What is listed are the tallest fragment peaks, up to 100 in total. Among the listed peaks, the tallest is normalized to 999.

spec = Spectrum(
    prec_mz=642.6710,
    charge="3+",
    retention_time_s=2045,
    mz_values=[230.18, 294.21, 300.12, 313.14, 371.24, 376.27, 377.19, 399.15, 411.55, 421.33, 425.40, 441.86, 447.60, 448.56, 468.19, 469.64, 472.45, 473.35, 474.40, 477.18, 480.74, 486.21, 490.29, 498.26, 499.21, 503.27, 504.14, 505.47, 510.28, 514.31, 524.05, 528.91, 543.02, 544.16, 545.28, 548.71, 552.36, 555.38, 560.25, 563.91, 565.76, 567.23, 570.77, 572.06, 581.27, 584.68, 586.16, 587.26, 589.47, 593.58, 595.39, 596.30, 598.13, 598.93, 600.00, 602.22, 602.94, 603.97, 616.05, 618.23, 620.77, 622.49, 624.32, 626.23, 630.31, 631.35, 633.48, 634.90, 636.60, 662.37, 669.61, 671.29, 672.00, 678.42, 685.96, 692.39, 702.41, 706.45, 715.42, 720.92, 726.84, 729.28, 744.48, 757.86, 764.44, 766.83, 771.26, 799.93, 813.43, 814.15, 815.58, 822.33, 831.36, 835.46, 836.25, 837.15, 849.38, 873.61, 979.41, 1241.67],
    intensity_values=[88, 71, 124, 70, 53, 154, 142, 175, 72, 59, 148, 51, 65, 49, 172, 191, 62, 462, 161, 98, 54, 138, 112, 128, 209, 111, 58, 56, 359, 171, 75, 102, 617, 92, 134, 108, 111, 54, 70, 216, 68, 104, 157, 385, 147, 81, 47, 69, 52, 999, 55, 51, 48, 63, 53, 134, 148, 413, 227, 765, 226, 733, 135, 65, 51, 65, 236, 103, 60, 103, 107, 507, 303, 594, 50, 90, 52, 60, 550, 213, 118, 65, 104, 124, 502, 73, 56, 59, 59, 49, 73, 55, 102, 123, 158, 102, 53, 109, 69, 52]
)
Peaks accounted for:
ion	m/z
y1 +K(+229.16)	376.27
y2 +P	473.35
y7^2	552.36
y8^2 +H	620.77
y9^2 +T	671.29
y10^2 +V	720.92
y11^2 +S	764.44
y11^3	510.28
y12^2 +V	814.15
y12^3	543.02
b3 +(+42.01)-AAD	300.12
b4 +V	399.15
b5 +S	486.21
b9	979.41
b9^2	490.29
b11^2 +PP	587.26
y8-H3PO4^2	572.06
y9-H3PO4^2	622.49
y11-H3PO4^2	715.42
b5-H2O	468.19
b6-H2O	567.23
b12-H2O^2	634.90
b13-H3PO4^2	678.42
b14-H3PO4^2	726.84
y2 M+1	474.40
Candidates, best first:
1. (+42.01)-AADVSVTHRPPLS(+79.97)PK(+229.16): firm, 99%
Mods: acetylation on the N-terminus, phosphorylation on S13 and a TMT 6/10/11-plex tag on K15
Chemical formula: C79[13C]4H138N22[15N]O27P
Mass error: -3.3 ppm
Explained intensity: 43%
Cleavages seen: 10 of 14
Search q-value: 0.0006
From protein: Ribonucleoprotein PTB-binding 1 (RAVER1, Q8IY67)
Protein's organism: Homo sapiens
Measured neutral mass: 1924.991 Da

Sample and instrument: Sample from Homo sapiens. Experimental condition: strain: HEK293T; material: cells; extract: phosphopeptide enrichment (Fe-NTA); fraction: 6. Protein digestion was performed with trypsin. The measurements used Orbitrap Fusion Lumos as the mass spectrometer and CID for fragmentation. Fragment tolerance: 0.5 m/z.